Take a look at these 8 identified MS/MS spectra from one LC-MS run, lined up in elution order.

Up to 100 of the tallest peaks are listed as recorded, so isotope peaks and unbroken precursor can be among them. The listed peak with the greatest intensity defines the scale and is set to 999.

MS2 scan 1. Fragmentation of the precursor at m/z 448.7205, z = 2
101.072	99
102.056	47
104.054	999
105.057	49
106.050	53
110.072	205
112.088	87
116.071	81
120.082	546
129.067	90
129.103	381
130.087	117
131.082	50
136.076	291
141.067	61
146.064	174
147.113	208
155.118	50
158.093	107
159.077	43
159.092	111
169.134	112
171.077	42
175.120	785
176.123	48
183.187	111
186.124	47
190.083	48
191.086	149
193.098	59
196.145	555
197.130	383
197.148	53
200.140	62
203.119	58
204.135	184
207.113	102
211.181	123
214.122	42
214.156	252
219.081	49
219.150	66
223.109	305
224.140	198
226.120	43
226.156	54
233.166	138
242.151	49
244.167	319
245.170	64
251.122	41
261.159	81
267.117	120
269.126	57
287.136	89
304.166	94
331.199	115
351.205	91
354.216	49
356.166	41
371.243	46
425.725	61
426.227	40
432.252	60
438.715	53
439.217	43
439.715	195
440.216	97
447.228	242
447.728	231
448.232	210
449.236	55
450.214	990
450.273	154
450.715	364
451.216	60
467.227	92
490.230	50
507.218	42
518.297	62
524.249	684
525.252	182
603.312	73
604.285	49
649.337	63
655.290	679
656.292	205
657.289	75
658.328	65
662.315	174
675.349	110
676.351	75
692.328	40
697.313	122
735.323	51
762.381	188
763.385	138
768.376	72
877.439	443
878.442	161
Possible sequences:
- QLMGYER, firm
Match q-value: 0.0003
Peaks accounted for: y1 (175.120) | y2 (304.166) | y3 (467.227) | y4 (524.249) | y5 (655.290) | y6 (768.376) | b2 (242.151) | y1-NH3 (158.093) | y2-NH3 (287.136) | y4-NH3 (507.218) | b2-H2O (224.140) | b3-NH3 (356.166) | a1 (101.072) | a2 (214.156) | precursor-H2O++ (439.715) | imm E (102.056) | imm M (104.054) | imm R-NH3 (112.088) | imm Y (136.076) | imm M iso1 (105.057) | y1 iso1 (176.123) | precursor-H2O++ iso1 (440.216) | y4 iso1 (525.252) | y5 iso1 (656.292) | y5 iso2 (657.289)

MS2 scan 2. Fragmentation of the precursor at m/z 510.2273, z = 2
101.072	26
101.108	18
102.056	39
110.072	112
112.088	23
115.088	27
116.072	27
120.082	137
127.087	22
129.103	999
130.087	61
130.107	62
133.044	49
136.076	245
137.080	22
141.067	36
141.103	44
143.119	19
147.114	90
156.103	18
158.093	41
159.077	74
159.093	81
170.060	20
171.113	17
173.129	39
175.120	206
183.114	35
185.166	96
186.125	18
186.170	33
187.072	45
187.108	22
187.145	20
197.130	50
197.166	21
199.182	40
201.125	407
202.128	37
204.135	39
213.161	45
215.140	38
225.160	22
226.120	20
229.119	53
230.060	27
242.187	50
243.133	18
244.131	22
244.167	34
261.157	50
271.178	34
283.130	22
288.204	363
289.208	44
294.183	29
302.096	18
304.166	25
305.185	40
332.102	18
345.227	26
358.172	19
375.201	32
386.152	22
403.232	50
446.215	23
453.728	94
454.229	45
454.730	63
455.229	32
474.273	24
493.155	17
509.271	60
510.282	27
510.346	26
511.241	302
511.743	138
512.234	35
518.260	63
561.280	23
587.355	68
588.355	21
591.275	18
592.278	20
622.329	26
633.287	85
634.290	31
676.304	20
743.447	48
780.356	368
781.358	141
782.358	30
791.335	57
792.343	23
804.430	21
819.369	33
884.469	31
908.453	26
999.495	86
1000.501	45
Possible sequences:
- DLDDWNNK, firm
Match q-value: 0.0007
Peaks accounted for: y1 (147.114) | y2 (261.157) | y3 (375.201) | y4 (561.280) | y5 (676.304) | y6 (791.335) | b2 (229.119) | y1-H2O (129.103) | y1-NH3 (130.087) | y2-NH3 (244.131) | y3-NH3 (358.172) | a2 (201.125) | imm K (101.108) | imm W (159.093) | y1-H2O iso1 (130.107) | a2 iso1 (202.128) | y6 iso1 (792.343)

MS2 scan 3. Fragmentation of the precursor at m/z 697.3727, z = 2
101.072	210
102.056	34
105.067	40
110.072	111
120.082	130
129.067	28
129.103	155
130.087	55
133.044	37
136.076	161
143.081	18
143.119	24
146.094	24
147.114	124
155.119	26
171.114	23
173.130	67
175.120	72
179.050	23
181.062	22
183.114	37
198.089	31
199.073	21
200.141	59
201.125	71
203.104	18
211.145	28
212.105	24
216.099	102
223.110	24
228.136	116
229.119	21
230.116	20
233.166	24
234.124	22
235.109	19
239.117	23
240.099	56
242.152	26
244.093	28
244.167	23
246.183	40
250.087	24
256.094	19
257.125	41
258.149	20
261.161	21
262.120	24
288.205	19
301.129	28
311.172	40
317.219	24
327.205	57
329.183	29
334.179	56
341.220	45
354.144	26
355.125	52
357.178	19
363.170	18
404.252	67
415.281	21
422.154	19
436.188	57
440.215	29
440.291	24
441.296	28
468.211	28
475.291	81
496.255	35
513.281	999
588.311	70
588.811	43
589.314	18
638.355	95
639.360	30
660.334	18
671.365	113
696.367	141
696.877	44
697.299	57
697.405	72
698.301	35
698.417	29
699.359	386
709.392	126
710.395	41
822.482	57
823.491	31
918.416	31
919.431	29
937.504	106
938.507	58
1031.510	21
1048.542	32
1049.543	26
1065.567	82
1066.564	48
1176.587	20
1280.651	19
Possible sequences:
- LSQQDLAYASAVK, firm
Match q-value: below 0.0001
Peaks accounted for: y1 (147.114) | y2 (246.183) | y3 (317.219) | y4 (404.252) | y5 (475.291) | y6 (638.355) | y7 (709.392) | y8 (822.482) | y9 (937.504) | y10 (1065.567) | y12 (1280.651) | b2 (201.125) | b3 (329.183) | y1-H2O (129.103) | y1-NH3 (130.087) | y10-NH3 (1048.542) | y11-NH3 (1176.587) | y11-H2O++ (588.311) | b2-H2O (183.114) | b3-H2O (311.172) | b4-NH3 (440.215) | a2 (173.130) | internal-ASA-H2O (212.105) | internal-ASA (230.116) | internal-SAV (258.149) | internal-QDL (357.178) | imm Q (101.072) | imm Y (136.076) | y11-H2O++ iso1 (588.811) | y11-H2O++ iso2 (589.314) | y6 iso1 (639.360) | y7 iso1 (710.395) | y8 iso1 (823.491) | y9 iso1 (938.507) | y10-NH3 iso1 (1049.543) | y10 iso1 (1066.564)

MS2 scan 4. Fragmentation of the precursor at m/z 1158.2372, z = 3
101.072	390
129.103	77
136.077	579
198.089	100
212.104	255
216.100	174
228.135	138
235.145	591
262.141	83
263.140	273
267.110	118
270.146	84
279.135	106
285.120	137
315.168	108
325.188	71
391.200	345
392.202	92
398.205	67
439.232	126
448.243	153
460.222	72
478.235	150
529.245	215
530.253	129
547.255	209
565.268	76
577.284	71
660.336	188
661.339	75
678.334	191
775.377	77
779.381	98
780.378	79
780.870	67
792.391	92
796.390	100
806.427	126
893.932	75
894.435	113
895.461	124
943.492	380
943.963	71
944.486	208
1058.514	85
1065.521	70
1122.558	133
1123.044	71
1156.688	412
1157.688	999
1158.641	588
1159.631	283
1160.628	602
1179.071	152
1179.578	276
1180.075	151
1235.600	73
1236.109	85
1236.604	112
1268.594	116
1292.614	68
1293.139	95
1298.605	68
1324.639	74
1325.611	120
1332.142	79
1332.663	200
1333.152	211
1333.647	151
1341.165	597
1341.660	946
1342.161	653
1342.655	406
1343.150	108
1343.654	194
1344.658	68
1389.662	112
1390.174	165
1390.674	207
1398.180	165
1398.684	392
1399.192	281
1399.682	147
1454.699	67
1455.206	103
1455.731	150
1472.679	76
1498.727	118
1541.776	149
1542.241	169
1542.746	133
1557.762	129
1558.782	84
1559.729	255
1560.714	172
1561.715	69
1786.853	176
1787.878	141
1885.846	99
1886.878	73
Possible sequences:
- YVQSSINPNINSGNVVNLSEGEVDHKTESVDK, firm
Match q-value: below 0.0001
Peaks accounted for: y2 (262.141) | y4 (448.243) | y5 (577.284) | y7 (806.427) | y8 (943.492) | y9 (1058.514) | y13 (1472.679) | y14 (1559.729) | y16 (1786.853) | y16++ (893.932) | y22++ (1179.071) | y23++ (1235.600) | y24++ (1292.614) | y25++ (1341.165) | y27++ (1454.699) | y29++ (1541.776) | b2 (263.140) | b3 (391.200) | b4 (478.235) | b5 (565.268) | b6 (678.334) | b7 (792.391) | b26++ (1398.180) | y1-H2O (129.103) | y11-H2O (1268.594) | y12-H2O (1325.611) | y25-H2O++ (1332.142) | y25-NH3++ (1332.663) | b4-H2O (460.222) | b5-H2O (547.255) | b6-H2O (660.336) | b7-NH3 (775.377) | b26-NH3++ (1389.662) | a2 (235.145) | internal-QS-H2O (198.089) | internal-NP (212.104) | internal-QS (216.100) | internal-VQ (228.135) | internal-VQS (315.168) | internal-INP (325.188) | internal-INPN (439.232) | imm Q (101.072) | imm Y (136.077) | b3 iso1 (392.202) | b6-H2O iso1 (661.339) | y16++ iso1 (894.435) | y22++ iso1 (1179.578) | y22++ iso2 (1180.075) | y23++ iso1 (1236.109) | y23++ iso2 (1236.604) | y25++ iso1 (1341.660) | y25++ iso2 (1342.161) | y25++ iso3 (1342.655) | b26-NH3++ iso1 (1390.174) | b26-NH3++ iso2 (1390.674) | b26++ iso1 (1398.684) | b26++ iso2 (1399.192) | y27++ iso1 (1455.206)

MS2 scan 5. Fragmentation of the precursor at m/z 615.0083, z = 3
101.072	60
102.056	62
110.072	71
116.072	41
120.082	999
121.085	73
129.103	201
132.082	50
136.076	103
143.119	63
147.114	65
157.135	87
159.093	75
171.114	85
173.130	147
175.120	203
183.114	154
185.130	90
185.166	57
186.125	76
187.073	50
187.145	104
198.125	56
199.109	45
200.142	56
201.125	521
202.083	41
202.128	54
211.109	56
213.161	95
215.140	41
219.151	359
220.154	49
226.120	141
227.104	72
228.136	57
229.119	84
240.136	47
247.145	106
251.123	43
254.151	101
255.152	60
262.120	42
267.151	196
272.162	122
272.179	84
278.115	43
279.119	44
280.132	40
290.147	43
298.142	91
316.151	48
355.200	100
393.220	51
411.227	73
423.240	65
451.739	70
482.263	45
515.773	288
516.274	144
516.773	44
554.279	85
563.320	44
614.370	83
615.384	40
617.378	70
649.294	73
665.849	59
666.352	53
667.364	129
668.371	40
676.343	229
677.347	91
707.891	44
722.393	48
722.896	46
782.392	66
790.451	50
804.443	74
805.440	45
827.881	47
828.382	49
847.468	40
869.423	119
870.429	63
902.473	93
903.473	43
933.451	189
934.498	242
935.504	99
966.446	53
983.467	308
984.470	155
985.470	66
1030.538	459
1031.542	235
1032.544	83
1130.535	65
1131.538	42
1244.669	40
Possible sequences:
- EVSLAVTIPEKPGEFAR, firm
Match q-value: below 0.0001
Peaks accounted for: y1 (175.120) | y3 (393.220) | y5++ (290.147) | y6 (676.343) | y7 (804.443) | y9 (1030.538) | y9++ (515.773) | y11 (1244.669) | y13++ (707.891) | b2 (229.119) | b3 (316.151) | b2-H2O (211.109) | b3-H2O (298.142) | b4-H2O (411.227) | b5-H2O (482.263) | a1 (102.056) | a2 (201.125) | internal-SLA-H2O (254.151) | internal-SLA (272.162) | internal-PEK (355.200) | imm F (120.082) | imm F iso1 (121.085) | a2 iso1 (202.128) | y9++ iso1 (516.274) | y9++ iso2 (516.773) | y6 iso1 (677.347) | y7 iso1 (805.440) | y9 iso1 (1031.542) | y9 iso2 (1032.544)

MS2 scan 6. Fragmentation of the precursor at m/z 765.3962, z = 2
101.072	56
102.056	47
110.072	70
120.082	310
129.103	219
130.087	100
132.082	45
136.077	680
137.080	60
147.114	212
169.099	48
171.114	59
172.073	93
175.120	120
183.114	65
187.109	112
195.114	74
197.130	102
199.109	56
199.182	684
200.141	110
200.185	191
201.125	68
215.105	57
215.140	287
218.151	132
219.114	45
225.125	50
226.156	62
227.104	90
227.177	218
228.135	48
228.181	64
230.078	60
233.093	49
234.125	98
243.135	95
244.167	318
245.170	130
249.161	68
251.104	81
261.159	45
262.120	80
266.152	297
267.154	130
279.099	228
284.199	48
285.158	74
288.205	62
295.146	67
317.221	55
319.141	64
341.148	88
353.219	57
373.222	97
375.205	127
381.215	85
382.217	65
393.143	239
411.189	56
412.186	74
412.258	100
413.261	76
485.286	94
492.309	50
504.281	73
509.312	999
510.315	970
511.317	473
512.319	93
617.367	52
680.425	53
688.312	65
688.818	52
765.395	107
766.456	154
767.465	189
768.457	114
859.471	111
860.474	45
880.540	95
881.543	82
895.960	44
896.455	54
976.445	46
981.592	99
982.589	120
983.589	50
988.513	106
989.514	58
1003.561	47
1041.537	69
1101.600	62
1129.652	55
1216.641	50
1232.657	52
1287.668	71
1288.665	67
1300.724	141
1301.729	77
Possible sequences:
- EIADLENQLSELR, good
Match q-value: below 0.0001
Peaks accounted for: y1 (175.120) | y2 (288.205) | y4 (504.281) | y5 (617.367) | y7 (859.471) | y8 (988.513) | y9 (1101.600) | y11 (1287.668) | b2 (243.135) | b2-H2O (225.125) | b4-H2O (411.189) | a1 (102.056) | a2 (215.140) | precursor++ (765.395) | imm Q (101.072) | y7 iso1 (860.474) | y8 iso1 (989.514) | y11 iso1 (1288.665)

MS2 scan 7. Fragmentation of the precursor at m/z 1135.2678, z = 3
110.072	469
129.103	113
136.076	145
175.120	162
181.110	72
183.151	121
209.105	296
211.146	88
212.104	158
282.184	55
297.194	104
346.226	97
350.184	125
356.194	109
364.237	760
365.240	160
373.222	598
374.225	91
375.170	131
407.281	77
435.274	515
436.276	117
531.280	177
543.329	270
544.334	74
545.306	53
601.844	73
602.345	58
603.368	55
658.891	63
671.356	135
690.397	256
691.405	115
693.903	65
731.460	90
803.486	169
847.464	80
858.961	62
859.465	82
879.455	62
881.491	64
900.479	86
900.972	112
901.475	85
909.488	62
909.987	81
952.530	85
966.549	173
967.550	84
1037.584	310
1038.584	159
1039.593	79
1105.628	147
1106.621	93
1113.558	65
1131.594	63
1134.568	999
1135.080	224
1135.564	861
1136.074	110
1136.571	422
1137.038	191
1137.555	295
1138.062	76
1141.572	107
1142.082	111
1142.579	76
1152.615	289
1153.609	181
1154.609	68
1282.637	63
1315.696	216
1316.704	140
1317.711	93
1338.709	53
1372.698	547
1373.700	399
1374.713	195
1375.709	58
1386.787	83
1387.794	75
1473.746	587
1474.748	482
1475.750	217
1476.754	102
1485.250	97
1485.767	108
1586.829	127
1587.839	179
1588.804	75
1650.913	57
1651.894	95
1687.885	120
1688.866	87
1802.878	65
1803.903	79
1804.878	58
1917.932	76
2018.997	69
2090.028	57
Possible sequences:
- LLHAPAKPNYPIATNDTLTGYDAYLFGIPTR, firm
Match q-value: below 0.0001
Peaks accounted for: y1 (175.120) | y3 (373.222) | y5 (543.329) | y6 (690.397) | y7 (803.486) | y8 (966.549) | y9 (1037.584) | y10 (1152.615) | y12 (1372.698) | y13 (1473.746) | y14 (1586.829) | y15 (1687.885) | y27++ (1485.250) | b3 (364.237) | b4 (435.274) | b6 (603.368) | b7 (731.460) | b10 (1105.628) | b11++ (601.844) | b13 (1386.787) | b13++ (693.903) | b16++ (858.961) | b17++ (909.488) | y3-NH3 (356.194) | y21-NH3++ (1141.572) | b3-H2O (346.226) | b17-H2O++ (900.479) | b17-NH3++ (900.972) | a4 (407.281) | internal-HA-CO (181.110) | internal-PI-CO (183.151) | internal-HA (209.105) | internal-PI (211.146) | internal-PN (212.104) | internal-PIA (282.184) | internal-PAK (297.194) | internal-PNY (375.170) | internal-PAKPNY (671.356) | imm H (110.072) | imm Y (136.076) | b3 iso1 (365.240) | y3 iso1 (374.225) | b4 iso1 (436.276) | y5 iso1 (544.334) | b11++ iso1 (602.345) | y6 iso1 (691.405) | b16++ iso1 (859.465) | b17-NH3++ iso1 (901.475) | b17++ iso1 (909.987) | y8 iso1 (967.550) | y9 iso1 (1038.584) | y9 iso2 (1039.593) | y21-NH3++ iso1 (1142.082) | y21-NH3++ iso2 (1142.579) | y10 iso1 (1153.609) | y10 iso2 (1154.609) | y12 iso1 (1373.700) | y12 iso2 (1374.713) | y12 iso3 (1375.709) | b13 iso1 (1387.794) | y13 iso1 (1474.748) | y13 iso2 (1475.750) | y13 iso3 (1476.754) | y14 iso1 (1587.839)

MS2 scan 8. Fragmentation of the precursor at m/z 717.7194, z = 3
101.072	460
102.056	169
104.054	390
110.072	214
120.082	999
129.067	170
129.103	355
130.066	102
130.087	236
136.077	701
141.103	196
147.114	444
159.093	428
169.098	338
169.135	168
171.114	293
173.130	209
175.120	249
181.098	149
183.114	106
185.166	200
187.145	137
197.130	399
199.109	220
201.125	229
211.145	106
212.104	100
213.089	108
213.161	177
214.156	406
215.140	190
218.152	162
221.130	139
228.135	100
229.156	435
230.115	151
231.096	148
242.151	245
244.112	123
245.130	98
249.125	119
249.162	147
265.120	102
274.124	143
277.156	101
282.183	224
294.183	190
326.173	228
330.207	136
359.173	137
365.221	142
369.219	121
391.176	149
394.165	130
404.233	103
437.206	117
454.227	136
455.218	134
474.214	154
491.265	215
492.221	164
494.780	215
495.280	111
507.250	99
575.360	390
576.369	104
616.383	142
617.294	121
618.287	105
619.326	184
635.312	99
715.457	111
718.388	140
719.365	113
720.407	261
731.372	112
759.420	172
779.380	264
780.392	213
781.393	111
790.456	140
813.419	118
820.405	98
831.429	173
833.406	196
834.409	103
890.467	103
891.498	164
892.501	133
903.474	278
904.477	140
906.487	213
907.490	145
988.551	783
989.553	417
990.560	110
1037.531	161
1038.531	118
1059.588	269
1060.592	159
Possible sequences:
- QITEYLTLSNPTNTPLAFK, firm
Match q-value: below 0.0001
Peaks accounted for: y1 (147.114) | y2 (294.183) | y3 (365.221) | y3++ (183.114) | y5 (575.360) | y7 (790.456) | y8 (891.498) | y9 (988.551) | y9++ (494.780) | b2 (242.151) | b5 (635.312) | y1-H2O (129.103) | y1-NH3 (130.087) | y2-NH3 (277.156) | b3-NH3 (326.173) | b4-H2O (454.227) | b4-NH3 (455.218) | b5-H2O (617.294) | b5-NH3 (618.287) | b6-NH3 (731.372) | b7-H2O (831.429) | a1 (101.072) | a2 (214.156) | internal-PLA (282.183) | internal-TEY (394.165) | internal-ITEY (507.250) | imm E (102.056) | imm F (120.082) | imm Y (136.077) | y9++ iso1 (495.280) | y8 iso1 (892.501) | y9 iso1 (989.553) | y9 iso2 (990.560)

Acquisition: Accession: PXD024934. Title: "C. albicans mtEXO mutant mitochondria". Sample: Candida albicans. Experimental condition: material: isolated mitochondria; extract: FASP trypsin digest. Proteins were digested with trypsin. The spectra come from LTQ Orbitrap Elite, and fragmentation was by HCD.